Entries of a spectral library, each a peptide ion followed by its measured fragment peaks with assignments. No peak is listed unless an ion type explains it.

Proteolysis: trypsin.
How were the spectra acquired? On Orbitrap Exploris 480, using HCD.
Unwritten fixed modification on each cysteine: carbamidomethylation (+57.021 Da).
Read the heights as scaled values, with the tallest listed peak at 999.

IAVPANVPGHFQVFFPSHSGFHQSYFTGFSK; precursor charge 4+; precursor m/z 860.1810
(110.071, 140) = immonium H
(120.081, 150) = immonium F
(129.102, 60) = y1-H2O+
(136.075, 42) = immonium Y
(141.102, 125) = PA-CO internal
(147.113, 45) = y1+
(157.133, 237) = a2+
(169.097, 138) = PA internal
(185.128, 999) = b2+
(234.145, 114) = y2+
(283.140, 462) = PAN internal
(284.196, 114) = b3+
(382.208, 238) = VPAN internal
(438.234, 79) = y4+
(439.207, 39) = PGHF internal
(539.281, 94) = y5+
(666.335, 72) = PGHFQV internal
(686.352, 65) = y6+
(746.847, 67) = y13++
(789.383, 98) = y28++++
(789.629, 195) = y28++++ isotope
(789.878, 159) = y28++++ 2nd isotope
(907.418, 304) = y16++
(925.102, 301) = y24+++
(936.441, 56) = y8+
(980.951, 92) = y17++
(981.453, 134) = y17++ isotope
(996.137, 40) = y26+++
(996.464, 93) = y26+++ isotope
(1046.500, 121) = y9-H2O+
(1052.171, 217) = y28+++
(1052.502, 542) = y28+++ isotope
(1054.486, 152) = y18++
(1064.503, 57) = y9+
(1104.018, 56) = y19++
(1104.519, 91) = y19++ isotope
(1159.542, 52) = y20-NH3++
(1201.564, 78) = y10+
(1241.585, 53) = y21++
(1378.145, 39) = y24-H2O++
(1387.153, 326) = y24++
(1405.649, 57) = y12+
(1492.679, 53) = y13+
(1813.828, 44) = y16+
(1814.834, 62) = y16+ isotope
Probability correct: 99%

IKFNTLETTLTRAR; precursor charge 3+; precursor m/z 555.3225
(112.087, 30) = immonium R-NH3
(120.081, 270) = immonium F
(175.119, 160) = y1+
(242.186, 53) = b2+
(409.746, 54) = y7++
(517.626, 205) = y13+++
(530.808, 57) = y9++
(581.332, 63) = b10++
(581.836, 64) = b10++ isotope
(629.843, 34) = y11-NH3++
(638.355, 213) = y11++
(702.878, 52) = y12-H2O++
(703.377, 57) = y12-NH3++
(711.888, 999) = y12++
(775.939, 127) = y13++
(930.498, 34) = b8-NH3+
Probability correct: 99%

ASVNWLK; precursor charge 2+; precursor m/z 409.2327
(129.102, 999) = y1-H2O+
(130.086, 126) = y1-NH3+
(131.081, 325) = a2+
(147.112, 176) = y1+
(159.076, 230) = b2+
(159.091, 197) = immonium W
(240.134, 61) = b3-H2O+
(258.145, 38) = b3+
(260.197, 108) = y2+
(446.274, 114) = y3+
(543.292, 65) = y4-NH3+
(560.316, 290) = y4+
(659.387, 247) = y5+
(746.418, 246) = y6+
Probability correct: 99%